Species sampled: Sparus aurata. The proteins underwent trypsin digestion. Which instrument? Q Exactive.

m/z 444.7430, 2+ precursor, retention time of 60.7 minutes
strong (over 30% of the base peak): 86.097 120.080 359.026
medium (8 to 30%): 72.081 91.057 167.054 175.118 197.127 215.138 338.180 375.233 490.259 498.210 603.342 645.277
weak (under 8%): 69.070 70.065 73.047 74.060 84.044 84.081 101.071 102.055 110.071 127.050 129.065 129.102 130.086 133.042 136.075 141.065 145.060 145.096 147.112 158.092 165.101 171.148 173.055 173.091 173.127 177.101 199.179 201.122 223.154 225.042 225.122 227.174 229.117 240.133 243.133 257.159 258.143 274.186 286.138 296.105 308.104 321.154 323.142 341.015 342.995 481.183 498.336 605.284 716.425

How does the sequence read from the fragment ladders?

The precursor has m/z 444.7430 and charge 2+, which gives a neutral mass of 887.471 Da.

y ions read from the C-terminal end; the starting point is water plus a proton (19.018):
y1 175.118: +156.100 = R
y2 274.186: +99.068 = V
y3 375.233: +101.047 = T
y4 490.259: +115.026 = D
y5 603.342: +113.083 = L/I
y6 716.425: +113.083 = L/I
What remains between the final y ion and the whole peptide (MH+)? 172.05 = possibly D + G (order not shown)

Beginning at a proton (1.007), read the b ions from the N-terminus:
b2 173.055: +172.048 = possibly D + G (order not shown)
b3 286.138: +113.083 = L/I

Together the steps give [gap 172.048]LLDTVR, with each open stretch written as its mass. Each L may be isoleucine.

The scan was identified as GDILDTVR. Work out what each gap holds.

172.048: GD, 172.048 by calculation
Total: 887.471 Da calculated, 887.471 Da from the precursor.

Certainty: 99%
Fragment annotation:
  72.08 imm V
  74.06 imm T
  86.10 imm L/I
  145.06 a2
  158.09 y1-NH3
  173.06 b2
  173.13 TV-CO internal
  175.12 y1
  199.18 IL-CO internal
  201.12 TV internal
  227.17 IL internal
  229.12 DI internal
  257.16 y2-NH3
  258.14 a3
  274.19 y2
  286.14 b3
  375.23 y3
  490.26 y4
  603.34 y5
  716.43 y6